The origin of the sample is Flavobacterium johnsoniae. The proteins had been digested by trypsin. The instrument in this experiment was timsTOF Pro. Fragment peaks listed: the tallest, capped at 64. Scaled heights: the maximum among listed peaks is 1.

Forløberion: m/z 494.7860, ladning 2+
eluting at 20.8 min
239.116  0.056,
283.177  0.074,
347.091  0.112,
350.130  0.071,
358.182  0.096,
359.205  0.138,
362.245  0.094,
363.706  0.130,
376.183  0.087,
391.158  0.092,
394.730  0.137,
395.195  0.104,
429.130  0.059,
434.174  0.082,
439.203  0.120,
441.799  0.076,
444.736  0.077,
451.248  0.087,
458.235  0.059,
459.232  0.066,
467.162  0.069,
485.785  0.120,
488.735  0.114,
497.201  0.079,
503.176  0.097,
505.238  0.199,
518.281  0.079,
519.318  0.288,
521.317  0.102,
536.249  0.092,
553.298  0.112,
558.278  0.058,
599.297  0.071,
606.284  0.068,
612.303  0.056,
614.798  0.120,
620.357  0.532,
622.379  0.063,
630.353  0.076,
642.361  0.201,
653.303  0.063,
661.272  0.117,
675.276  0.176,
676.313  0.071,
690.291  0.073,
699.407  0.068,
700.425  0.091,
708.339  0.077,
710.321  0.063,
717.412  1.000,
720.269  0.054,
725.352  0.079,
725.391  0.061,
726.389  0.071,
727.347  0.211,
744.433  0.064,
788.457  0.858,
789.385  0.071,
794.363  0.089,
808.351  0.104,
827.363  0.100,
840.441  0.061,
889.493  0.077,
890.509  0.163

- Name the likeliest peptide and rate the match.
  VTAPTTGTIK (secure)

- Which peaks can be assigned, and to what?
  y7^2 = 359.21, y8^2 = 394.73, precursor-18^2 = 485.79, y5 = 519.32, b6-18 = 553.30, y6 = 620.36, y7-18 = 699.41, y7 = 717.41, y8 = 788.46, y9 = 889.49

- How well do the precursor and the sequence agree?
  The m/z calculates to 494.7873, so the error is -2.6 ppm.